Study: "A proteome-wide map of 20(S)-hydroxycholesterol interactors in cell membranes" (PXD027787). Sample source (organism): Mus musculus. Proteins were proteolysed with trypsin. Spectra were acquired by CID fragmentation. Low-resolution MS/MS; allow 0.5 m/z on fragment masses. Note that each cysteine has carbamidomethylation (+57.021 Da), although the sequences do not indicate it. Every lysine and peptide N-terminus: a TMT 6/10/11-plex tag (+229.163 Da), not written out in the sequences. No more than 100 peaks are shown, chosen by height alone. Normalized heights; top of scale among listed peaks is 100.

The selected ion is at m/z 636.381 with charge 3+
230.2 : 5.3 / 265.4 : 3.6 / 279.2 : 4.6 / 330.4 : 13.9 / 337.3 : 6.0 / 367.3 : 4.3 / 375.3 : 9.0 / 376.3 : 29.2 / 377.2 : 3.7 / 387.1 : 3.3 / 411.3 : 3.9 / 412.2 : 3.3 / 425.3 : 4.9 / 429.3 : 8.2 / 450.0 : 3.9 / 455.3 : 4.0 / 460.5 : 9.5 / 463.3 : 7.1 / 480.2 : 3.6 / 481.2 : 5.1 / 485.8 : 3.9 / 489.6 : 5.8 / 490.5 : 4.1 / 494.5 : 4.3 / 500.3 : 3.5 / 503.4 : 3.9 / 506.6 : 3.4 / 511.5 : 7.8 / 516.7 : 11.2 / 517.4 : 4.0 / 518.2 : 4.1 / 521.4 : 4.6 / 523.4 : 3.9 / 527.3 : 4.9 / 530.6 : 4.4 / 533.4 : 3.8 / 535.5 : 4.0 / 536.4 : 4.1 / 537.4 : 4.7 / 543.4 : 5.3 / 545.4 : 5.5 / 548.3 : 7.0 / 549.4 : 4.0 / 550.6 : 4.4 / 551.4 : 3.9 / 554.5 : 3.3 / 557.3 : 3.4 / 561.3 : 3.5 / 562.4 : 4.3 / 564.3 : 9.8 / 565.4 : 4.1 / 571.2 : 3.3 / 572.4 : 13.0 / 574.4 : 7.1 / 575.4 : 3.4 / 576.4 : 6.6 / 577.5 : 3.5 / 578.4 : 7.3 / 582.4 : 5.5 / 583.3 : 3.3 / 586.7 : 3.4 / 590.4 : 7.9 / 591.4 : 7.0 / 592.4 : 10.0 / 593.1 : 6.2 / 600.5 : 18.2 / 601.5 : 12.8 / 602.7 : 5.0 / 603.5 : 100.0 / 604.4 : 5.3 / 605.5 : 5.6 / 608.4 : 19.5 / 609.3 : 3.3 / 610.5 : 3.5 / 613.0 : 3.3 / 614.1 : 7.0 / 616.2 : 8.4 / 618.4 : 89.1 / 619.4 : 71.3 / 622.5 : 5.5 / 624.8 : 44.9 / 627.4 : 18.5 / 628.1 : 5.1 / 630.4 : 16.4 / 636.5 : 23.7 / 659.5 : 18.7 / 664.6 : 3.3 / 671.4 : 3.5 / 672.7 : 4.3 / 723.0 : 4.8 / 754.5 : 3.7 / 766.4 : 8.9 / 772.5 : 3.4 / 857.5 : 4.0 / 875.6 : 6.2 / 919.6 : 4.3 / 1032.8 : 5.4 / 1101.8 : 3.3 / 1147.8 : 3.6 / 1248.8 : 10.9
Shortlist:
1. TLSQLFIDTPVSK (prob. 0.98)
PTMs: only the fixed ones
Calculated mass: 1906.1181 Da
Matched intensity: 24%
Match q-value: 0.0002
From protein: Polycystin-2 (Pkd2, O35245)
Marked peaks:
624.8,y9^2 or b9^2
376.3,y1
659.5,y4 or b4
630.4,parent-H2O^3
330.4,y4^2 or b4^2
516.7,b7^2
1248.8,y9 or b9
460.5,b6^2
766.4,b12^2
616.2,y9-H2O^2 or b9-H2O^2
429.3,y6-H2O^2
463.3,y2
875.6,y6
545.4,y3-NH3
562.4,y3
919.6,b6
503.4,a3
377.2,y1 13C
754.5,b5-H2O
1147.8,b8
772.5,b5